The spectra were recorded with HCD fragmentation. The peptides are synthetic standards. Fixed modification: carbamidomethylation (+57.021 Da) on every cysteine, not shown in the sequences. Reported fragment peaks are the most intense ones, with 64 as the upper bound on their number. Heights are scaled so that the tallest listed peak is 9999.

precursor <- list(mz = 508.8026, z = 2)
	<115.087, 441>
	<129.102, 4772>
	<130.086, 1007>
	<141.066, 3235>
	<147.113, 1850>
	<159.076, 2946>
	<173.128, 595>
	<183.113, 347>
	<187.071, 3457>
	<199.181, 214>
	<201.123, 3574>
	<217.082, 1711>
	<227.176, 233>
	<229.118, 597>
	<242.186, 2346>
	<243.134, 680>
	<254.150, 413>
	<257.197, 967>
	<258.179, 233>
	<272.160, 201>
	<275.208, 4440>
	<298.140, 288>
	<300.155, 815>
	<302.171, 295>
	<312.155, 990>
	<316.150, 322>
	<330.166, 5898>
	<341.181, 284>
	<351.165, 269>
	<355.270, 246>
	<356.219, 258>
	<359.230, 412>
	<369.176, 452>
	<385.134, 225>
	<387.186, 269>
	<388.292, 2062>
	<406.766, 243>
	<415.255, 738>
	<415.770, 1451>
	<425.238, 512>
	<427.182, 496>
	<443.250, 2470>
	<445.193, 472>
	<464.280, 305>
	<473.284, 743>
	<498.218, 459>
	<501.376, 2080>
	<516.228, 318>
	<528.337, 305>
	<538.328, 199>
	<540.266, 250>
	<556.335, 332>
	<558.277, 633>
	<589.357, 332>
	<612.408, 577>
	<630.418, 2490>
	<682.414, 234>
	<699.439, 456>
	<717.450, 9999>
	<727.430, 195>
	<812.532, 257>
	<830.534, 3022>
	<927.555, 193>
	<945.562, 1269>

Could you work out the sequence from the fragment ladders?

Given a precursor m/z of 508.8026 and a charge of 2+, the neutral mass equals 1015.591 Da.

y ions: C-terminus first, starting mass water plus a proton (19.018):
y1 147.113: +128.095 = K
y2 275.208: +128.095 = K
y3 388.292: +113.084 = L/I
y4 501.376: +113.084 = L/I
y5 630.418: +129.042 = E
y6 717.450: +87.032 = S
y7 830.534: +113.084 = L/I
y8 945.562: +115.028 = D
How far from the last y ion to MH+? 71.04 = A

From a start of one proton (1.007), the b ions read from the N-terminal end:
b(n) 187.071: +186.064 = a gap that may be W, or A + D, or E + G (this step gives no order)
b(n) 300.155: +113.084 = L/I
b(n) 387.186: +87.031 = S
b(n) 516.228: +129.042 = E

Answer: the peptide is ADLSELLKK, with calculated mass 1015.591 Da. These steps cannot tell L from I.

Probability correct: 99%
Annotation: 717.450 [y(6)], 330.166 [int. LSE], 129.102 [y(1)-H2O], 275.208 [y(2)], 201.123 [int. LS], 187.071 [b(2)], 830.534 [y(7)], 159.076 [a(2)], 630.418 [y(5)], 443.250 [int. LSEL], 242.186 [int. LK], 501.376 [y(4)], 388.292 [y(3)], 147.113 [y(1)], 217.082 [int. SE], 415.770 [y(7)++], 945.562 [y(8)], 130.086 [y(1)-NH3], 312.155 [int. LSE-H2O], 257.197 [y(2)-H2O], 300.155 [b(3)], 473.284 [y(8)++], 243.134 [int. EL], 229.118 [int. DL], 173.128 [int. LS-CO], 612.408 [y(5)-H2O], 445.193 [int. DLSE], 498.218 [b(5)-H2O], 699.439 [y(6)-H2O], 369.176 [b(4)-H2O], 359.230 [y(6)++], 183.113 [int. LS-H2O], 316.150 [int. DLS], 516.228 [b(5)], 464.280 [y(8)-H2O++], 298.140 [int. DLS-H2O], 387.186 [b(4)], 356.219 [int. ELL], 355.270 [int. LLK], 406.766 [y(7)-H2O++], 227.176 [int. LL], 258.179 [y(2)-NH3], 199.181 [int. LL-CO], 272.160 [a(3)], 927.555 [y(8)-H2O]